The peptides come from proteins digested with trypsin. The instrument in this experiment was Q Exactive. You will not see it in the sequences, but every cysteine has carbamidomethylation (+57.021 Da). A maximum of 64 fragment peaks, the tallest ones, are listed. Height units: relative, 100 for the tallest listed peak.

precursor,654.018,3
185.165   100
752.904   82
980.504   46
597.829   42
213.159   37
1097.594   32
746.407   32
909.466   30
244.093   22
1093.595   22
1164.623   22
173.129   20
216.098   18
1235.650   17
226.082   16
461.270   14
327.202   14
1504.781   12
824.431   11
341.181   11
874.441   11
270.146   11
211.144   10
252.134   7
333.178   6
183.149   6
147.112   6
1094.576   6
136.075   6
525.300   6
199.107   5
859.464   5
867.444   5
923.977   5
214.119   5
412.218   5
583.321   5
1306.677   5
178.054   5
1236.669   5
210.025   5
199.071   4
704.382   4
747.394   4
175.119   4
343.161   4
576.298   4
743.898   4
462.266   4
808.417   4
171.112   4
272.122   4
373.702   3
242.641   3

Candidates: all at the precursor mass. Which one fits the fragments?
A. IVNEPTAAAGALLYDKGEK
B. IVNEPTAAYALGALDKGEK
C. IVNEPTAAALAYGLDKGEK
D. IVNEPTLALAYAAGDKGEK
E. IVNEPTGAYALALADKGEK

C, IVNEPTAAALAYGLDKGEK.

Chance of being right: 0.99
Peak assignments:
mz,ion
136.075,immonium Y
147.112,y1
171.112,int GL
185.165,a2
199.107,int PT
213.159,b2
214.119,int VN
216.098,int NE-CO
226.082,int NE-H2O
244.093,int NE
252.134,int PTA-H2O
270.146,int PTA
327.202,b3
333.178,y3
341.181,int PTAA
343.161,int VNE
373.702,y7^2+
412.218,int PTAAA
461.270,y4
525.300,int PTAAAL
576.298,y5
704.382,y14^2+
743.898,y15-H2O^2+
746.407,y7
752.904,y15^2+
808.417,y16-H2O^2+
867.444,b9
874.441,y17^2+
909.466,y8
923.977,y18^2+
980.504,y9
1093.595,y10
1164.623,y11
1235.650,y12
1306.677,y13
1504.781,y15